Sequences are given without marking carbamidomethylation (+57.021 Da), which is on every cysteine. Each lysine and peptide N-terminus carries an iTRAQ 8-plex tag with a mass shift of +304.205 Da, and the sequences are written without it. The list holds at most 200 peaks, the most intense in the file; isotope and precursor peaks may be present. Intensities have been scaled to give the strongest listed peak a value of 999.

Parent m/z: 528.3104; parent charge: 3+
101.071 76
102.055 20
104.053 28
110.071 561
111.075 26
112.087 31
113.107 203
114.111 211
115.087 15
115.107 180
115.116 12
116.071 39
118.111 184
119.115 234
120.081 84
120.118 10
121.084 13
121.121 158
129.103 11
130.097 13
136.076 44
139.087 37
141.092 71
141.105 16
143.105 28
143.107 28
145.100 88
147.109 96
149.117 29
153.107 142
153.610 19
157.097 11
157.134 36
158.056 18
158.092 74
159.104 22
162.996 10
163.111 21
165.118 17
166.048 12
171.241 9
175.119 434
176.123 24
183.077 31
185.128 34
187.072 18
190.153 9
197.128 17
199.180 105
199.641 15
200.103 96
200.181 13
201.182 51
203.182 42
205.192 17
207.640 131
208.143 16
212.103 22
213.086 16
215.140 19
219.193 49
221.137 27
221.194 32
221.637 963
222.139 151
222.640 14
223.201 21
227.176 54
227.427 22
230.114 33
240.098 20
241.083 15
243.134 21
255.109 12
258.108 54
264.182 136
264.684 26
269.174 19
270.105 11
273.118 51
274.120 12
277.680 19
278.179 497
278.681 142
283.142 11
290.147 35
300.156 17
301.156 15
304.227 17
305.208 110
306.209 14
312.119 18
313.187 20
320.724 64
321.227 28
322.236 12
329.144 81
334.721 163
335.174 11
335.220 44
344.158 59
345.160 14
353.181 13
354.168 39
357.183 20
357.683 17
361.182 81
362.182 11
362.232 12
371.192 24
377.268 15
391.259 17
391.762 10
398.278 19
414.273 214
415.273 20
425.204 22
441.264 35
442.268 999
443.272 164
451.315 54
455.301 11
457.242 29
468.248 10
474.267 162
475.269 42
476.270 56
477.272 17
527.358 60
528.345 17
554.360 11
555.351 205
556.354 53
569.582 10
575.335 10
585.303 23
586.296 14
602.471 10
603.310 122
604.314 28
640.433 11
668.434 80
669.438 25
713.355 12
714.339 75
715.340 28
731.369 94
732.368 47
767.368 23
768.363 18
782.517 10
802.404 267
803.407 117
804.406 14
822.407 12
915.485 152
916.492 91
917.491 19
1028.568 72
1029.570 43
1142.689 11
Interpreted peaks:
ion	m/z
y1 +R	175.119
y2 +D	290.147
y3 +A	361.182
y4 +L	474.267
y5 +E	603.310
y6 +Q	731.369
y7 +A	802.404
y8 +I	915.485
y9 +L	1028.568
b1 +H	442.268
b1 2+	221.637
b2 +L	555.351
b2 2+	278.179
b3 +L	668.434
b3 2+	334.721
b4 2+ +I	391.259
y1-NH3	158.092
y2-NH3	273.118
y3-NH3	344.158
y4-NH3	457.242
y5-H2O	585.303
y6-H2O	713.355
y6-NH3	714.339
y6-H2O 2+	357.183
b2-H2O 2+	269.174
a1	414.273
a3	640.433
IA-CO internal	157.134
IA internal	185.128
AD internal	187.072
LL-CO internal	199.180
AQ internal	200.103
EL-CO internal	215.140
LL internal	227.176
QE-CO internal	230.114
QE-H2O internal	240.098
EL internal	243.134
QE internal	258.108
LAD internal	300.156
IAQ internal	313.187
AQE internal	329.144
QEL-H2O internal	353.181
QEL internal	371.192
Imm-Q	101.071
Imm-E	102.055
Imm-H	110.071
Imm-R-NH3	112.087
cleaved tag	305.208
tag reporter	113.107
tag reporter	114.111
tag reporter	115.107
tag reporter	115.116
tag reporter	118.111
tag reporter	119.115
tag reporter	120.118
tag reporter	121.121
Imm-H iso1	111.075
y1 iso1	176.123
LL-CO internal iso1	200.181
b1 2+ iso1	222.139
b1 2+ iso2	222.640
y2-NH3 iso1	274.120
b2 2+ iso1	278.681
cleaved tag iso1	306.209
b3 2+ iso1	335.220
y3-NH3 iso1	345.160
y6-H2O 2+ iso1	357.683
y3 iso1	362.182
b4 2+ iso1	391.762
a1 iso1	415.273
b1 iso1	443.272
y4 iso1	475.269
b2 iso1	556.354
y5 iso1	604.314
b3 iso1	669.438
y6-NH3 iso1	715.340
y6 iso1	732.368
y7 iso1	803.407
y7 iso2	804.406
y8 iso1	916.492
y8 iso2	917.491
y9 iso1	1029.570
Peptide call: HLLIAQELADR
Reliability: 0.99
PTMs: only the fixed ones
Formula: C63[13C]7H119N20[15N]O20
Calculated monoisotopic mass: 1581.9145 Da
Mass error: -3.3 ppm
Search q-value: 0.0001
Residues whose order the peaks leave open: none

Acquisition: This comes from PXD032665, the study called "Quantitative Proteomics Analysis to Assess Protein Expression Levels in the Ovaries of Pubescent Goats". The sample derives from Capra hircus. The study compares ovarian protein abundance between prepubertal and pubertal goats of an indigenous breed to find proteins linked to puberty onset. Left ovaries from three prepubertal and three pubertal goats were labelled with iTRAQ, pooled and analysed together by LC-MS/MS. Recorded for this sample: strain: Anhui white goat; material: ovary; itraq mix: prepubertal and pubertal ovaries. Proteolytic enzyme: trypsin. Spectra from Q Exactive HF.